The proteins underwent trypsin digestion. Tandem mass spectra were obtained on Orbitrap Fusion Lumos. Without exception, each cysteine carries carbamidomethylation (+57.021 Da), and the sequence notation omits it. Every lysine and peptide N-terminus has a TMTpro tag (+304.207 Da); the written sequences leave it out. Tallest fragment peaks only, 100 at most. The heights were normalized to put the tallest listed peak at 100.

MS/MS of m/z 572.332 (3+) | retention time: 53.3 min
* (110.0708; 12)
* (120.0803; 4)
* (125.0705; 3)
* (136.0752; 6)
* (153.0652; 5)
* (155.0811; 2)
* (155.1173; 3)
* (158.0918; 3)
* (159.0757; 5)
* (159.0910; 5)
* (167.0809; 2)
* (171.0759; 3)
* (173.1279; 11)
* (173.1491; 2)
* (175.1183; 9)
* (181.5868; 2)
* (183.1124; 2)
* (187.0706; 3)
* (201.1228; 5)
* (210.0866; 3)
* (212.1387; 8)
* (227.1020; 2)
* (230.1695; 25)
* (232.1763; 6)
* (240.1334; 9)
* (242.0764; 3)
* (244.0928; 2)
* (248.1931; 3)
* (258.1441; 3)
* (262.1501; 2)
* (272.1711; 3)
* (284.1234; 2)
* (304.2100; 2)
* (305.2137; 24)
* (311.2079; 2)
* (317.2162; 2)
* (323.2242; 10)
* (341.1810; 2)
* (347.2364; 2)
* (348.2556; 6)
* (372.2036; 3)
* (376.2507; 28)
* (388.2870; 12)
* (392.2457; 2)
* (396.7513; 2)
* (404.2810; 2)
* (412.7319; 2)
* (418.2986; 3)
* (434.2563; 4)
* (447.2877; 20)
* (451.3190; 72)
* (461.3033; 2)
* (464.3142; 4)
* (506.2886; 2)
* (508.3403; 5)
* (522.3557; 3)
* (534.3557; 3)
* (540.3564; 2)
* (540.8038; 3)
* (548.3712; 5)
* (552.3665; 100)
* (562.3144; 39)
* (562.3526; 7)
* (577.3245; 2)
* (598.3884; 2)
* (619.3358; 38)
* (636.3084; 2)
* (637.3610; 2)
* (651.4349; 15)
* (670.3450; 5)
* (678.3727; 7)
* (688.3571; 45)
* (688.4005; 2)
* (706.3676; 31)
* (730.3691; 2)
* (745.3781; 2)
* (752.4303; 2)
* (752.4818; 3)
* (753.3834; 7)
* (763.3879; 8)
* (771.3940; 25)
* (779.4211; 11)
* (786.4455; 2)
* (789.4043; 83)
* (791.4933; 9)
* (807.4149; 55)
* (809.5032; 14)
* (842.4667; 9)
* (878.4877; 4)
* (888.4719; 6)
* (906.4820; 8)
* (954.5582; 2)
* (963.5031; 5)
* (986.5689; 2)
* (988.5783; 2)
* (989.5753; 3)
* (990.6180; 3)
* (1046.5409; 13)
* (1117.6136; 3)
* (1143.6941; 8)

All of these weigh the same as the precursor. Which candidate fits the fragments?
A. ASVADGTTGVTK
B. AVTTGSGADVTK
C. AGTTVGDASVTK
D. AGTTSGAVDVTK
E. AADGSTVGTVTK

Best fit: E

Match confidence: 99%
Explained peaks: 159.0757 -> internal-GT, 173.1279 -> internal-TV-CO, 183.1124 -> internal-TV-H2O, 187.0706 -> internal-AD, 201.1228 -> internal-TV, 240.1334 -> internal-TVG-H2O, 244.0928 -> internal-ADG, 258.1441 -> internal-TVG, 305.2137 -> intact tag, 317.2162 -> y3-H2O^2, 348.2556 -> a1, 376.2507 -> b1, 447.2877 -> b2, 451.3190 -> y1, 534.3557 -> y2-H2O, 552.3665 -> y2, 562.3144 -> b3, 619.3358 -> b4, 651.4349 -> y3, 678.3727 -> a5, 688.3571 -> b5-H2O, 706.3676 -> b5, 752.4818 -> y4, 779.4211 -> a6, 789.4043 -> b6-H2O, 791.4933 -> y5-H2O, 807.4149 -> b6, 809.5032 -> y5, 878.4877 -> a7, 888.4719 -> b7-H2O, 906.4820 -> b7, 963.5031 -> b8, 1046.5409 -> b9-H2O